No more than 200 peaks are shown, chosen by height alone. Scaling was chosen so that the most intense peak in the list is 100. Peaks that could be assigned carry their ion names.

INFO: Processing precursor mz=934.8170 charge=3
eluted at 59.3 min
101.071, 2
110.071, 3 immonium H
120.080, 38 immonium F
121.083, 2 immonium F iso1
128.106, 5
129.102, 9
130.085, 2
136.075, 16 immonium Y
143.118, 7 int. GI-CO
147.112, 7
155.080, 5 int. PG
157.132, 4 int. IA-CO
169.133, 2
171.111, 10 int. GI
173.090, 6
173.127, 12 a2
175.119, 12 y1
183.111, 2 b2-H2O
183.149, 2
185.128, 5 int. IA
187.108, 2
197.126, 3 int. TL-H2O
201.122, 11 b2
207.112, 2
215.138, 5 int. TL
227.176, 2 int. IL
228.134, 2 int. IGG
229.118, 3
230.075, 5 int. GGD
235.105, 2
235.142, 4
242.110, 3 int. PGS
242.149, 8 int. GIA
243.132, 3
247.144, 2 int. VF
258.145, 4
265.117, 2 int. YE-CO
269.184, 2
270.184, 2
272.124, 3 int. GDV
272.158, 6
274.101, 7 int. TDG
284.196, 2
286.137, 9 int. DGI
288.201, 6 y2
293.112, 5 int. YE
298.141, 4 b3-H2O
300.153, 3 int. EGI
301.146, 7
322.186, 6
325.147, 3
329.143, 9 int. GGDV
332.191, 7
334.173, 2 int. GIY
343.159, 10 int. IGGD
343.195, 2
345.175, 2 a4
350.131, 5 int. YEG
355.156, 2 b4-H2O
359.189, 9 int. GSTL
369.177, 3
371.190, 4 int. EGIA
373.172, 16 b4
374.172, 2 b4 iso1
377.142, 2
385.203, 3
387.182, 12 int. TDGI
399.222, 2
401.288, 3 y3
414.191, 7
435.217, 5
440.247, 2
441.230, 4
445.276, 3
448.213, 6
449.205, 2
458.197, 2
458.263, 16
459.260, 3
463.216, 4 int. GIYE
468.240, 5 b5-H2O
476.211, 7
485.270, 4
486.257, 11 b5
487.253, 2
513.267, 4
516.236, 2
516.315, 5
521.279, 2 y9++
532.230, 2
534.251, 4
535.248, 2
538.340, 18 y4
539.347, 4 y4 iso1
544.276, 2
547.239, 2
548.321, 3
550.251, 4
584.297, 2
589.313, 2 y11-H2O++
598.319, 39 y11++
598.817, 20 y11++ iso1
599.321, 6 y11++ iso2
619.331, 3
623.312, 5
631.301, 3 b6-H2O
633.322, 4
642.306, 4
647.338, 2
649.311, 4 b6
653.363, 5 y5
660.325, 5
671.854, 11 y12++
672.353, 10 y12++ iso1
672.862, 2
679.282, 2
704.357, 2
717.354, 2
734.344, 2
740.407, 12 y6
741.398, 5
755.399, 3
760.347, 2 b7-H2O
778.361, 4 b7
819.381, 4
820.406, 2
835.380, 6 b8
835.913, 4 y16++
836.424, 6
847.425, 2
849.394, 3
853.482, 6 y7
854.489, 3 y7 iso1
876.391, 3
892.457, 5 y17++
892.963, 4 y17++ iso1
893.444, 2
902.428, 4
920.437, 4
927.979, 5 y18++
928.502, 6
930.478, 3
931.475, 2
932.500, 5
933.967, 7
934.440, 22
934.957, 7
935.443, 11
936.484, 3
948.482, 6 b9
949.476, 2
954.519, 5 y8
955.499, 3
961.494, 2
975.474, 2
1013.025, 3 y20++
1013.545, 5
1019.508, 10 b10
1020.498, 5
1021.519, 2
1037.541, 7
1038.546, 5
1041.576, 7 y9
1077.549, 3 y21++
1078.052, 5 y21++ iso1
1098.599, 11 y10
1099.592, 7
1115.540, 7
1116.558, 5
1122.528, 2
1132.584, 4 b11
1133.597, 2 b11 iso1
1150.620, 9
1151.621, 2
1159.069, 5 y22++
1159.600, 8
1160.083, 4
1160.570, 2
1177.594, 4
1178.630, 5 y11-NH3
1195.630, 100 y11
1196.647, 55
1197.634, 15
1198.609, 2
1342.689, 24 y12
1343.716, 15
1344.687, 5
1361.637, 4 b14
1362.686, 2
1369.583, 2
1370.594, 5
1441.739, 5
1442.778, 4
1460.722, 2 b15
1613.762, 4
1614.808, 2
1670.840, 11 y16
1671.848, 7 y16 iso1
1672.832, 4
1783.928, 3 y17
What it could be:
1. VTDGIYEGIAIGGDVFPGSTLSDHILR - 0.99
Formula: C125H196N32O41 | Error: +2.0 ppm | Explained intensity: 56% | Backbone bonds with an ion: 22 of 26

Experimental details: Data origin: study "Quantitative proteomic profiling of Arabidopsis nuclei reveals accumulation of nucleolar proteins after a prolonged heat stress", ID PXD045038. This sample is of Arabidopsis thaliana origin. Conditions of this sample: strain: Col-0; material: seedling nuclei; time: 15-day-old seedlings; medium: MS medium with 1% sucrose; extract: nuclear protein extract. Proteins were digested with trypsin. The peptides were measured on Q Exactive Plus.